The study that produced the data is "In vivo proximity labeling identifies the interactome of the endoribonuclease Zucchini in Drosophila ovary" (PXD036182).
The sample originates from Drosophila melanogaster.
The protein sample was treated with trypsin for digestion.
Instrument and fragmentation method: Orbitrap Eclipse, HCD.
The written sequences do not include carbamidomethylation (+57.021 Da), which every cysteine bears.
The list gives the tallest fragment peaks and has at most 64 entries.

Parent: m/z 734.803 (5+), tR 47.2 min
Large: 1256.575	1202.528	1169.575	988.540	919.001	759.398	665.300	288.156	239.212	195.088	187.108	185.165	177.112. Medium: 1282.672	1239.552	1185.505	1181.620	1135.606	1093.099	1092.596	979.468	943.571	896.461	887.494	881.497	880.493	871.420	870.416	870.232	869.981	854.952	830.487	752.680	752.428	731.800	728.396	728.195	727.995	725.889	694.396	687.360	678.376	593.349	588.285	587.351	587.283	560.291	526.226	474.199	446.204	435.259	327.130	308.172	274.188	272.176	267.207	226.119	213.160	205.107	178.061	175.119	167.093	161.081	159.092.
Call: GHLENNPQLEKLLPHIKGNVGFVFTKGDLAEVR 90%
Modifications: none; Elemental formula: C166H265N47O47; Calculated mass: 3668.9791 Da; Residues the ladder does not order: G1-H2, E4-N6, P7-L12, P14-I16, G18-V23, G27-D28, L29-E31
Peaks accounted for: 167.093 (a2), 175.119 (y1), 195.088 (b2), 274.188 (y2), 308.172 (b3), 587.351 (y5), 665.300 (b6), 687.360 (b12(2+)), 759.398 (y7), 854.952 (y16(2+)), 887.494 (y8), 919.001 (y17(2+)), 988.540 (y9), 1092.596 (y20(2+)), 1093.099 (y20(2+)+i), 1135.606 (y10)